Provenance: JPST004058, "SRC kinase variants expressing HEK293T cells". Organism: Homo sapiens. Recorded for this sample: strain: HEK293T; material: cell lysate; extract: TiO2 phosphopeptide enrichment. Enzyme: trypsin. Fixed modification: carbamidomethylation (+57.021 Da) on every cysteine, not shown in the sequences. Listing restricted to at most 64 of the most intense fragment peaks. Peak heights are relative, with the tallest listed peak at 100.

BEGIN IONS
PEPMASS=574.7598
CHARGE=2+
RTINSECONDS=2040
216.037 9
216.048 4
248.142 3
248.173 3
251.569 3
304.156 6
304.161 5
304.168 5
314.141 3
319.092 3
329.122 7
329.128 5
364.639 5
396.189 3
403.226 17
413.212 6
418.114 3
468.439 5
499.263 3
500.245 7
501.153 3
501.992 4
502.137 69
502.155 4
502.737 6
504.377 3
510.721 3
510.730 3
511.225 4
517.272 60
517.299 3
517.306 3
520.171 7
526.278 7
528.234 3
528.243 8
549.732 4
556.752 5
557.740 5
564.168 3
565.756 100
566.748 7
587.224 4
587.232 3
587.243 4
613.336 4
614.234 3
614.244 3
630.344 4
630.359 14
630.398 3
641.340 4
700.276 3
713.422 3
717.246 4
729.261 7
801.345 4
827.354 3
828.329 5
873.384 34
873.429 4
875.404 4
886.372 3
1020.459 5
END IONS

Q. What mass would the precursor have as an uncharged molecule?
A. Multiplying (m/z − 1.00728) by 2 gives a neutral mass of 1147.505 Da.

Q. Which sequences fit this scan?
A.
1. QFY(ph)INVER (confidence 0.99)

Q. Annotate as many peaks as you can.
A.
248.142,a2
304.161,y2
403.226,y3
499.263,y4-H2O
500.245,y4-NH3
501.153,b3-H2O
502.137,b3-NH3
510.730,y7^2
517.272,y4
565.756,parent-H2O^2
613.336,y5-NH3
614.234,b4-H2O
630.359,y5
729.261,b5-NH3
827.354,b6-H2O
828.329,b6-NH3
873.384,y6
1020.459,y7

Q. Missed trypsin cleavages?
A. No, none.

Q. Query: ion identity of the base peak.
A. The peak at m/z 565.756 comes from parent-H2O^2, that is, the whole peptide after loss of water.